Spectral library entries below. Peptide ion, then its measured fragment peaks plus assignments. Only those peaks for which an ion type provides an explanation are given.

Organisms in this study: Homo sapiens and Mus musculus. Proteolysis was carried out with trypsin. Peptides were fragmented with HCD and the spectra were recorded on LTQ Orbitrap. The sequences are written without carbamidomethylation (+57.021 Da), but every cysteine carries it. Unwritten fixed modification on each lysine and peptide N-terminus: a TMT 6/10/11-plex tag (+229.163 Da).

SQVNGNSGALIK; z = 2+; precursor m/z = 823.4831
mz 230.170; h 100; ann whole tag
mz 289.207; h 11; ann a1
mz 317.201; h 30; ann b1
mz 376.275; h 40; ann y1
mz 417.265; h 17; ann a2
mz 445.260; h 37; ann b2
mz 489.358; h 17; ann y2
mz 516.333; h 13; ann a3
mz 544.327; h 16; ann b3
mz 602.441; h 10; ann y3
mz 658.369; h 14; ann b4
mz 715.390; h 7; ann b5
mz 730.499; h 7; ann y5
mz 817.531; h 5; ann y6
mz 829.433; h 10; ann b6
mz 916.466; h 5; ann b7
mz 973.486; h 13; ann b8
mz 1016.526; h 12; ann a9
mz 1027.497; h 5; ann b9-17
mz 1044.522; h 18; ann b9
mz 1102.633; h 6; ann y9
mz 1157.605; h 10; ann b10
P(correct): 99%

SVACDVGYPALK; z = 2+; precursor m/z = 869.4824
mz 136.075; h 7; ann immonium Y
mz 169.097; h 8; ann internal PA
mz 230.170; h 96; ann whole tag
mz 276.064; h 6; ann internal CD
mz 289.207; h 15; ann a1
mz 317.202; h 49; ann b1
mz 347.102; h 6; ann internal ACD
mz 376.275; h 45; ann y1
mz 388.275; h 21; ann a2
mz 398.259; h 4; ann b2-18
mz 416.270; h 36; ann b2
mz 459.312; h 6; ann a3
mz 487.307; h 25; ann b3
mz 489.359; h 21; ann y2
mz 560.396; h 6; ann y3
mz 619.342; h 9; ann a4
mz 647.337; h 10; ann b4
mz 657.448; h 77; ann y4
mz 762.364; h 100; ann b5
mz 820.511; h 9; ann y5
mz 833.437; h 5; ann a6
mz 861.432; h 20; ann b6
mz 877.532; h 14; ann y6
mz 918.453; h 52; ann b7
mz 976.601; h 8; ann y7
mz 1053.521; h 25; ann a8
mz 1081.516; h 21; ann b8
mz 1249.604; h 4; ann b10
P(correct): 99%